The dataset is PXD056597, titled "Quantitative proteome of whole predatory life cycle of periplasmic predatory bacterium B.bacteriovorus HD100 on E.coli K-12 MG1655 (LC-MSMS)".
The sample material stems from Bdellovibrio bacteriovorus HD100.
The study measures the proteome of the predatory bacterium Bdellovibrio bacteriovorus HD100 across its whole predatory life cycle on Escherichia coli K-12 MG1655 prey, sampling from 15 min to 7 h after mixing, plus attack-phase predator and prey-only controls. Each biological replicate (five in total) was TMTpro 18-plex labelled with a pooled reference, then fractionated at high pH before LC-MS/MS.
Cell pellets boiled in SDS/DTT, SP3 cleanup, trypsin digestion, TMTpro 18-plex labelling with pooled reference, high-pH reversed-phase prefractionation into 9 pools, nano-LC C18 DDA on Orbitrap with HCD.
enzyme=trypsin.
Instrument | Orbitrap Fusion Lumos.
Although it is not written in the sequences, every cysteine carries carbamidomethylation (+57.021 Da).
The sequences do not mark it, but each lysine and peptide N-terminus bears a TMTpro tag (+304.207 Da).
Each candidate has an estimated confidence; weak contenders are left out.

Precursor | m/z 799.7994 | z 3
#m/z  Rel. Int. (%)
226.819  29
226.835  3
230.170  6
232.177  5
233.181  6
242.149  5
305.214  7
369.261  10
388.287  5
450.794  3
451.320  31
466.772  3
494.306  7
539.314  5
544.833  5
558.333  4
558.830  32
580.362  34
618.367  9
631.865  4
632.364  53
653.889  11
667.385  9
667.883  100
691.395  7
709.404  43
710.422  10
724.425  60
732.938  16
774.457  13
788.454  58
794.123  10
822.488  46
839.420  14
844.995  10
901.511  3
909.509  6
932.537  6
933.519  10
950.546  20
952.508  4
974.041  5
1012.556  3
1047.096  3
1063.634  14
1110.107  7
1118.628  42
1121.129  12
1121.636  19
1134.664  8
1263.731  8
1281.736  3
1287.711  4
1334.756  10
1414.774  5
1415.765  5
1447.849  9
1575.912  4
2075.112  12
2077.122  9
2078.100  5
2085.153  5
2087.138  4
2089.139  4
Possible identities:
- KYSEFALQLEEK [confident, 99%]
Molecular formula: C92[13C]21H180N18[15N]6O31; Error: -0.4 ppm; Explained intensity: 67%; Protein: Small ribosomal subunit protein uS4B (rpsD2, Q6MIP0); Residues: 45-56; Organism: Bdellovibrio bacteriovorus; Order not shown by the fragments: none
Interpreted peaks: 451.320 [y1]; 580.362 [y2]; 709.404 [y3]; 822.488 [y4]; 950.546 [y5]; 1063.634 [y6]; 1134.664 [y7]; 1281.736 [y8]; 369.261 [b1^2]; 450.794 [b2^2]; 494.306 [b3^2]; 558.830 [b4^2]; 1263.731 [b5]; 632.364 [b5^2]; 1334.756 [b6]; 667.883 [b6^2]; 1447.849 [b7]; 724.425 [b7^2]; 1575.912 [b8]; 788.454 [b8^2]; 844.995 [b9^2]; 909.509 [b10^2]; 974.041 [b11^2]; 691.395 [y3-18]; 932.537 [y5-18]; 933.519 [y5-17]; 466.772 [y5-18^2]; 794.123 [precursor-17^3]; 242.149 [internal LQ]; 305.214 [tag ion]